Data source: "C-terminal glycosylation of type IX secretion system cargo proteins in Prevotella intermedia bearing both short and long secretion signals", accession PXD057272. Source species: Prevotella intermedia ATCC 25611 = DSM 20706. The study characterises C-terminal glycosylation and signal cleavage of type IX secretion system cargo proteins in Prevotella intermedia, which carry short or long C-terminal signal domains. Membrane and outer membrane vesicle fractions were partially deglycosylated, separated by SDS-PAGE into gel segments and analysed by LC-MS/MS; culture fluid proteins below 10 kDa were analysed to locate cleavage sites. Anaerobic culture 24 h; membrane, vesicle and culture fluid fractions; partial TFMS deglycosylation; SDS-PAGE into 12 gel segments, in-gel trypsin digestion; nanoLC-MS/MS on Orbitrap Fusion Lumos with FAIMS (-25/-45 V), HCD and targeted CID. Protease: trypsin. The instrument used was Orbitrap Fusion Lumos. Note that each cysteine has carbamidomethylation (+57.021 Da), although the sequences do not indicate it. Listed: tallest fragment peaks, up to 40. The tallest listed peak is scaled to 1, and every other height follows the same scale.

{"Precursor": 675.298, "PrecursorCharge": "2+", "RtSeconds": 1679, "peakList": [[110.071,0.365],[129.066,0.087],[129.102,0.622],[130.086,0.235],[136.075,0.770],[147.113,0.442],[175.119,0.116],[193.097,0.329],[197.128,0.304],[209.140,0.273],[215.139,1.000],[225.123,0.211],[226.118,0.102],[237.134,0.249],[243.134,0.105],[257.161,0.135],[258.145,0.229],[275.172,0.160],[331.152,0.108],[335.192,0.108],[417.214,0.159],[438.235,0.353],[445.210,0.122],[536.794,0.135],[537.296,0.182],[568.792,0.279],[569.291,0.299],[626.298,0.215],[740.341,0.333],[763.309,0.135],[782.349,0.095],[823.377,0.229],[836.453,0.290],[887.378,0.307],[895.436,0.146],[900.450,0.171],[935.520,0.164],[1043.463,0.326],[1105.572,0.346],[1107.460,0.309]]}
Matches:
#1 EIGYM[Oxidation]NGMYQK: 99%
Formula: C58H88N14O19S2; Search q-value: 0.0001; Neutral mass: 1348.581 Da
Fragment matches: 147.113 y1 | 275.172 y2 | 438.235 y3 | 626.298 y5 | 740.341 y6 | 887.378 y7 | 1107.460 y9 | 243.134 b2 | 129.102 y1-H2O | 130.086 y1-NH3 | 257.161 y2-H2O | 258.145 y2-NH3 | 823.377 y7-CH4SO | 1043.463 y9-CH4SO | 225.123 b2-H2O | 445.210 b4-H2O | 763.309 b7-H2O | 215.139 a2 | 136.075 imm(Y)